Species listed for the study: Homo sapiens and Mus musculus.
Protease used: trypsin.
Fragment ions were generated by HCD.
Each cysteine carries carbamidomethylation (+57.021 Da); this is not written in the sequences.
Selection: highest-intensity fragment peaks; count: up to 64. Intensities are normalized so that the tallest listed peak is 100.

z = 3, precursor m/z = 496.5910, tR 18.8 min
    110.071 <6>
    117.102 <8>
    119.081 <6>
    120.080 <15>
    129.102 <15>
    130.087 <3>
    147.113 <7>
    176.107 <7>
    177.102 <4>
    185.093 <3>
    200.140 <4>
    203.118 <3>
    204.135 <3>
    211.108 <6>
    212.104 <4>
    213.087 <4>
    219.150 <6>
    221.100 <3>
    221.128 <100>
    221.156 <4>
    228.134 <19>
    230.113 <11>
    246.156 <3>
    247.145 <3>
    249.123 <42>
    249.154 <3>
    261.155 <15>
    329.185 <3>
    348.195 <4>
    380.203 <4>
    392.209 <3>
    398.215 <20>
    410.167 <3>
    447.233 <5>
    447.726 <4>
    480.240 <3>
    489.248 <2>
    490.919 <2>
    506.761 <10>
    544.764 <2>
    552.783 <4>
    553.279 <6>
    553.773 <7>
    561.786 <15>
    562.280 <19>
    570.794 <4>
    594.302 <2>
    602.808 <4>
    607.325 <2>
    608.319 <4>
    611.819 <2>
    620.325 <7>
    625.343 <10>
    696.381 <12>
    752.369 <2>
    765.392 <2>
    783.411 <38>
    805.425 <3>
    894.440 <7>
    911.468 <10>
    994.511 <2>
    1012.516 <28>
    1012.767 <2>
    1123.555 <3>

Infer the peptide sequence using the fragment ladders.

The precursor appears at m/z 496.5910 with charge 3+; its neutral mass is 1486.751 Da.

y ions, from the C-terminus, starting at water plus a proton (19.018):
y1 147.113: +128.095 = K
y2 204.135: +57.022 = G
y3 261.155: +57.020 = G
y4 398.215: +137.060 = H
y6 625.343: +227.128 = a gap that may be A + R, or L/I + N, or Q + V (this step gives no order)
y7 696.381: +71.038 = A
y8 783.411: +87.030 = S
y9 911.468: +128.057 = Q
y10 1012.516: +101.048 = T
Last y ion to whole peptide (MH+): 475.24 = a gap that this step does not resolve

Here is the b series, read from the N-terminus and starting from a proton (1.007):
b2 249.123: +248.116 = a gap that may be F + T (this step gives no order)
b3 348.195: +99.072 = V

Across the two ladders, b 348.195 to the complement of y 1012.516: 128.05 = Q

Sequence with mass gaps: {248.116}VQTQSA{227.128}HGGK.

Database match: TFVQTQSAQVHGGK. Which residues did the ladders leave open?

248.116: TF, 248.116 by calculation
227.128: QV, 227.127 by calculation
Calculated mass 1486.753 Da; observed 1486.751 Da.

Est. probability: 99%
Fragment assignments: 221.13 -> a2; 249.12 -> b2; 783.41 -> y8; 1012.52 -> y10; 398.22 -> y4; 562.28 -> y11-NH3^2; 228.13 -> internal VQ; 129.10 -> y1-H2O; 561.79 -> y11-H2O^2; 120.08 -> imm. F; 261.16 -> y3; 696.38 -> y7; 230.11 -> internal QT; 911.47 -> y9; 506.76 -> y10^2; 625.34 -> y6; 894.44 -> y9-NH3; 147.11 -> y1; 620.33 -> y12^2; 110.07 -> imm. H; 219.15 -> internal FV-CO; 447.23 -> y9-H2O^2; 380.20 -> y4-H2O; 608.32 -> y6-NH3; 212.10 -> internal QT-H2O; 570.79 -> y11^2; 447.73 -> y9-NH3^2; 200.14 -> internal VQ-CO; 348.20 -> b3; 204.14 -> y2; 130.09 -> y1-NH3; 329.19 -> internal VQT; 392.21 -> y8^2; 247.15 -> internal FV; 1123.56 -> y11-NH3; 490.92 -> p-NH3^3; 994.51 -> y10-H2O; 611.82 -> y12-NH3^2